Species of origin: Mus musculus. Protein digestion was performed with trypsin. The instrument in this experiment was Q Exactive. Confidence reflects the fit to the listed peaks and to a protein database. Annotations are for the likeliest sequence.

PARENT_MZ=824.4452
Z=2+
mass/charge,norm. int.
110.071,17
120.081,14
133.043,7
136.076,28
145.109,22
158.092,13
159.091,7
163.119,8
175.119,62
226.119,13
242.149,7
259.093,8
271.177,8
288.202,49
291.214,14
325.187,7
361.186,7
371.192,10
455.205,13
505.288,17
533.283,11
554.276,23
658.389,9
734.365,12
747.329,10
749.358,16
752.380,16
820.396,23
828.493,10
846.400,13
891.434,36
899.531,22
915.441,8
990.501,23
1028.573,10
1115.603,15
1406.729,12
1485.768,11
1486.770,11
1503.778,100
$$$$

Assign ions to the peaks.
120.081 [immonium F], 145.109 [intact tag], 158.092 [y1-17], 175.119 [y1], 242.149 [LQ internal], 271.177 [y2-17], 288.202 [y2], 371.192 [LQE internal], 505.288 [a4], 533.283 [b4], 658.389 [y5], 749.358 [b6], 820.396 [b7], 828.493 [y7], 891.434 [b8], 899.531 [y8], 990.501 [b9], 1028.573 [y9], 1115.603 [y10], 1406.729 [y13]

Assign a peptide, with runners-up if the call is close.
(+144.10)-PSGFSEAAVLQEIR (0.99)

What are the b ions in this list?
b4, b6, b7, b8 and b9.

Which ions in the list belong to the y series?
y1, y2, y5, y7, y8, y9, y10 and y13.

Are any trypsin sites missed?
Missed cleavages: none.

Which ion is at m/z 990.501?
The signal at m/z 990.501 corresponds to b9, namely the first 9 residues (PSGFSEAAV), charge 1+.